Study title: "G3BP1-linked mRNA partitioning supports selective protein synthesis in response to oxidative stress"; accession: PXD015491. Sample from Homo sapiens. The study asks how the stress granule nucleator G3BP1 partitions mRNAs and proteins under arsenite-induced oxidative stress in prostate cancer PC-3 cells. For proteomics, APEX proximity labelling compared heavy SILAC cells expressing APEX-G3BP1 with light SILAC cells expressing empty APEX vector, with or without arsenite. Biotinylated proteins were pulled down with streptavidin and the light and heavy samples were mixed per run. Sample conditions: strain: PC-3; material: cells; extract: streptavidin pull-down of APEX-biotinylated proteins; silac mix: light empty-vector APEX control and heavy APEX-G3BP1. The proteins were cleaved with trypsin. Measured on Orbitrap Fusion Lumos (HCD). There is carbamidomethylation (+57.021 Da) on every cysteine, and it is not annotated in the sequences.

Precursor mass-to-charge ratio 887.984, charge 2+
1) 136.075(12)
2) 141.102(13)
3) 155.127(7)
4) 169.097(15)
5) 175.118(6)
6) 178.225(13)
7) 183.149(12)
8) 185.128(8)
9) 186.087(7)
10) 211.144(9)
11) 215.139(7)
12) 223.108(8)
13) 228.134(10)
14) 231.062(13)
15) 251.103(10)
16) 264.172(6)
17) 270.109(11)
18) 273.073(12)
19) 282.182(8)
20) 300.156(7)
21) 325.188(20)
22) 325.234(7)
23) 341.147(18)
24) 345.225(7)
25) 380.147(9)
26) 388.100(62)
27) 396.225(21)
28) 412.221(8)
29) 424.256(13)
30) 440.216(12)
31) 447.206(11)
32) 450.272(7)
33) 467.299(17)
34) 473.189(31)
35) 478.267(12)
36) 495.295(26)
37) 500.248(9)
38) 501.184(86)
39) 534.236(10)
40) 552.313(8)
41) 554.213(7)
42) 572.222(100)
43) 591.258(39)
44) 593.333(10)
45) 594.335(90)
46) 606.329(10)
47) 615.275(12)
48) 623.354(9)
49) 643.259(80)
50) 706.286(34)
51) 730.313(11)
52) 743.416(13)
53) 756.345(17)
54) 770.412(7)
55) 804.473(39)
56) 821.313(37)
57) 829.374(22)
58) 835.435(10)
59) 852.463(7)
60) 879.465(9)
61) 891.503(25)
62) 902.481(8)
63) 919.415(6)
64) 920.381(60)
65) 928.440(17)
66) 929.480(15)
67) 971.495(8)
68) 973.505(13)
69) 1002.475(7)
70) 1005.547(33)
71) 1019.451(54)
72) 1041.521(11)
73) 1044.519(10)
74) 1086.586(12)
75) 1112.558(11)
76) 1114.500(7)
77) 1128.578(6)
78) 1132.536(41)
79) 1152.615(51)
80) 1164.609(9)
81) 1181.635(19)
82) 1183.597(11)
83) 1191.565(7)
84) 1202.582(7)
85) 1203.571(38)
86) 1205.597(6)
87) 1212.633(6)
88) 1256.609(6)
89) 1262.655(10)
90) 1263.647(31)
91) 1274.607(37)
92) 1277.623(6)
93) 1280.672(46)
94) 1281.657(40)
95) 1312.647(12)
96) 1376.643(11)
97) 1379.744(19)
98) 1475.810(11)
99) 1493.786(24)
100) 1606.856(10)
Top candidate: APLNVQFNSPLPGDAVK[+8.0142]
Confidence in the match: 99%
Lower-ranked matches: none
Modified residues: a heavy SILAC label on K17; Chemical formula: C74[13C]6H127N19[15N]2O24; Monoisotopic mass: 1773.9505 Da; Matched intensity: 35%; Source protein: Filamin-B (FLNB, O75369); Position in protein: 878-894; Species: Homo sapiens; Precursor neutral mass: 1773.953 Da; Stretches of unproven order: P10-L11, P12-D14, A15-V16
Assigned peaks: 141.10: a2; 155.13: y1; 169.10: b2; 264.17: b3-H2O; 270.11: internal PGD; 282.18: b3; 325.19: internal PLN; 325.23: y3; 341.15: internal PGDA; 396.23: b4; 412.22: internal NSPL; 424.26: internal PLNV; 440.22: internal PGDAV; 467.30: a5; 478.27: b5-NH3; 495.30: b5; 552.31: internal PLNVQ; 594.34: y6; 606.33: b6-NH3; 623.35: b6; 804.47: y8; 852.46: y16++; 879.47: p-NH3++; 891.50: y9; 971.50: b9; 1005.55: y10; 1152.62: y11; 1164.61: b11-NH3; 1181.64: b11; 1262.66: y12-H2O; 1263.65: y12-NH3; 1280.67: y12; 1379.74: y13; 1493.79: y14; 1606.86: y15